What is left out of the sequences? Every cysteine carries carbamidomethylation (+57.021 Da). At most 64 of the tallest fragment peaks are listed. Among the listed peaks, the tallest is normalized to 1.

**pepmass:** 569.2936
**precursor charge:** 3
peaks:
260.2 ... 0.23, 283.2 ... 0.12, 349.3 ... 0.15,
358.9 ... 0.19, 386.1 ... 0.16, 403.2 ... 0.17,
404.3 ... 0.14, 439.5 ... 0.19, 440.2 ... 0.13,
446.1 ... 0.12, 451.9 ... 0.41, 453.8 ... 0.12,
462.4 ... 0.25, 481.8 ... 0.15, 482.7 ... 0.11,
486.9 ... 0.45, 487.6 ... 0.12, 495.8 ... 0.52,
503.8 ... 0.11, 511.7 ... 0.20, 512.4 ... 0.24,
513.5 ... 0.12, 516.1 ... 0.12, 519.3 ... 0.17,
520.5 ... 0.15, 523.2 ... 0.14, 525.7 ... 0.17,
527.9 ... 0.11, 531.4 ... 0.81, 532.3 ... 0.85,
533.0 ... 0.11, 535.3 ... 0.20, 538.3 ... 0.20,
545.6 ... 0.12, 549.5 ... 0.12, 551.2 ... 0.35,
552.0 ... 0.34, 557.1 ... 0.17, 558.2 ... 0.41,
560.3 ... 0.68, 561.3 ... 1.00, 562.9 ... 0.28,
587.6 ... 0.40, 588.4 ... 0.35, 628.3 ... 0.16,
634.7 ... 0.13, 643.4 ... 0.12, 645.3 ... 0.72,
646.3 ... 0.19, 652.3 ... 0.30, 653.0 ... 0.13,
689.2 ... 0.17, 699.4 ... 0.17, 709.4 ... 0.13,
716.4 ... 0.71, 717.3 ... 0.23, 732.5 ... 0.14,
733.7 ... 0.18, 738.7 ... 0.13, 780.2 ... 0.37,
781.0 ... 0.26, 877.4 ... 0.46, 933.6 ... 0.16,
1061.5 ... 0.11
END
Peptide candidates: {"KPEYEETLALEQQK": "90%"}
PTMs: none | Elemental formula: C75H120N18O27 | Precursor error: +1.1 ppm | Intensity explained: 41% | Bond coverage: 6 of 13 | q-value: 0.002 | From protein: Uncharacterized protein (KP509_34G055000, A0A8T2QK62) | Organism: Ceratopteris richardii | Observed mass: 1704.859 Da | Order not fixed by the main ion series: K1-T7
Peaks accounted for:
  358.9 y6 2+
  403.2 y3
  439.5 b7 2+
  486.9 b8-H2O 2+
  495.8 b8 2+
  531.4 b9 2+
  532.3 y4
  587.6 b10 2+
  645.3 y5
  646.3 y5 13C
  652.3 b11 2+
  699.4 y6-NH3
  716.4 y6
  717.3 y6 13C
  780.2 b13 2+
  877.4 b7
  1061.5 b9

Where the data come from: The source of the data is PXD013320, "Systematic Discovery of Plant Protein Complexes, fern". Species sampled: Ceratopteris richardii. Sample details: run type: fraction series; material: frond extract; extract: native extract, size exclusion chromatography. The digesting enzyme was trypsin. Instrument used: Orbitrap Fusion. Fragments were measured at unit resolution, so match them within 0.5 m/z.